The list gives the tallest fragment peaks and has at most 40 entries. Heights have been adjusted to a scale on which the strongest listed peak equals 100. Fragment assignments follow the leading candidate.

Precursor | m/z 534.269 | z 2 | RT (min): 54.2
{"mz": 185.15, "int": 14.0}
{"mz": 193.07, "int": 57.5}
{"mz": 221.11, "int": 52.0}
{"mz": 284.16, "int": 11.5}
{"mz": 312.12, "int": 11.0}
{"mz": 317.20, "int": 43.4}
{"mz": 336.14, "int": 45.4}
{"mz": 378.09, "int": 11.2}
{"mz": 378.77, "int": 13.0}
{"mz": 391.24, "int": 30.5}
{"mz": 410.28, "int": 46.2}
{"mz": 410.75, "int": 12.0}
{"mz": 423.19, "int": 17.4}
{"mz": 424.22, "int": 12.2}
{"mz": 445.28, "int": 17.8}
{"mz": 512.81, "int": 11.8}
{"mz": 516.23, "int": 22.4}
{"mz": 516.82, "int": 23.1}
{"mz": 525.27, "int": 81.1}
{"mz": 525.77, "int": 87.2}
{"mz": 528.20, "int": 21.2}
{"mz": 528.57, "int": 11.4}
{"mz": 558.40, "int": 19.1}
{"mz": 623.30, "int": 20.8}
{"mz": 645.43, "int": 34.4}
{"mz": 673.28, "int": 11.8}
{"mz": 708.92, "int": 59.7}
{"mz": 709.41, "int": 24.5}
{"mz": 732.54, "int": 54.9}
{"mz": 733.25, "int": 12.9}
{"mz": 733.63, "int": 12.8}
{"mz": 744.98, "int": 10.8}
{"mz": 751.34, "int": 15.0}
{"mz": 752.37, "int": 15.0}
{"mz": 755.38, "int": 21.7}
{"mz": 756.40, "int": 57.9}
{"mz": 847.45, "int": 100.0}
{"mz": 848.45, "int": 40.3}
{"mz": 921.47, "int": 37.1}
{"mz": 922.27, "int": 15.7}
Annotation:
  317.20 y3 +GLK
  445.28 y4 +Q
  558.40 y5 +L
  645.43 y6 +S
  732.54 y7 +S
  847.45 y8 +D
  221.11 b2 +GY
  336.14 b3 +D
  423.19 b4 +S
  623.30 b6 +SL
  751.34 b7 +Q
  921.47 b9 +GL
  733.25 b7-H2O
  193.07 a2
  525.27 precursor-H2O++
  848.45 y8 13C
  922.27 b9 13C
Interpretation: GYDSSLQGLK
How sure: high, 99%
Not ruled out: nothing close
Modified residues: none
Theoretical neutral mass: 1066.5295 Da
Protein match: Uncharacterized protein (AB1Y20_000038, A0AB34K6Z7)
Observed mass: 1066.523 Da
Order not shown by the fragments: G1-Y2, G8-L9

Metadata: Source organism: Prymnesium parvum. Recorded for this sample: strain: 12B1; material: lyophilized cell pellet; extract: tryptic peptides (urea/SDS lysate). Proteolysis: trypsin. Fragmentation: CID; instrument: Orbitrap Fusion. Fragment tolerance: 0.5 m/z.